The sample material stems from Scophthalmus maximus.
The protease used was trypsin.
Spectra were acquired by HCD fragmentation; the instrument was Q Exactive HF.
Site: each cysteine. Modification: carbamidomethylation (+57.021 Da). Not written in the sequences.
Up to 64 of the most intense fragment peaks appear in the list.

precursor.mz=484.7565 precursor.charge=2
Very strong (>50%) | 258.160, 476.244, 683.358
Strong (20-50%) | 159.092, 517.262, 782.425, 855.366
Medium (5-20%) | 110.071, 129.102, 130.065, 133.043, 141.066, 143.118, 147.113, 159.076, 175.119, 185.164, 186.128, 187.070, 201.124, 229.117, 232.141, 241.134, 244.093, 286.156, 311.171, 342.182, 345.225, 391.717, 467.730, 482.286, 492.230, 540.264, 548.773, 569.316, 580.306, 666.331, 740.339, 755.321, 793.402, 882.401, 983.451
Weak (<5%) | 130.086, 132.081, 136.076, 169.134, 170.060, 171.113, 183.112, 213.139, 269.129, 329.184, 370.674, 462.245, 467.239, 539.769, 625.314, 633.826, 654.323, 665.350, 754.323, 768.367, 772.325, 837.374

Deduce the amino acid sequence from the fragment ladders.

Precursor record: m/z 484.7565 | charge 2+ | neutral mass 967.498 Da.

y ions: C-terminus first, starting mass water plus a proton (19.018):
y1 175.119: +156.101 = R
y2 232.141: +57.022 = G
y3 345.225: +113.084 = L/I
y4 482.286: +137.061 = H
y5 569.316: +87.030 = S
y6 683.358: +114.042 = N
y7 782.425: +99.067 = V
Step from the last y ion to MH+: 186.08 = W

Matched to WVNSHLGR, 967.499 Da calc. The masses do not tell L from I, so that choice is not read from the ladders.

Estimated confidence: 99%
Ions assigned:
y6+: 683.358
prec-NH3++: 476.244
a2+: 258.160
W immonium: 159.092
y7+: 782.425
y5+: 569.316
internal LG-CO: 143.118
b2+: 286.156
y4+: 482.286
y2+: 232.141
y6++: 342.182
y3+: 345.225
y7++: 391.717
y1+: 175.119
y6-NH3+: 666.331
H immonium: 110.071
internal LG: 171.113
y6-H2O+: 665.350
Likely co-fragmented peptide: ADGLLTNNHPASDK, charge 3, m/z 484.91; its peaks: y1+ 147.113, b2+ 187.070, b3+ 244.093, y5+ 517.262, y6+ 654.323, y7+ 768.367, y9+ 983.451